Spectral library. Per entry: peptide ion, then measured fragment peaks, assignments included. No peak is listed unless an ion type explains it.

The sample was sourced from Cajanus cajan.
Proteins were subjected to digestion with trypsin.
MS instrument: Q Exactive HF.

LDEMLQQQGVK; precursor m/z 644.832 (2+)
130.086	21	y1-NH3
147.113	17	y1
201.124	57	a2
217.081	6	int. DE-CO
217.137	9	int. ML-CO
229.118	100	b2
233.096	9	int. EM-CO
242.150	7	int. LQ
245.077	37	int. DE
245.132	5	int. ML
246.181	9	y2
257.125	8	int. QQ
261.089	8	int. EM
285.155	5	int. QGV
303.202	33	y3
358.161	61	b3
376.117	25	int. DEM
413.252	7	y4-H2O
414.235	23	y4-NH3
431.262	26	y4
489.203	8	b4
542.292	32	y5-NH3
559.320	29	y5
670.350	46	y6-NH3
687.380	43	y6
800.463	92	y7
931.502	44	y8
1060.544	29	y9
1175.572	25	y10
ID confidence: 99%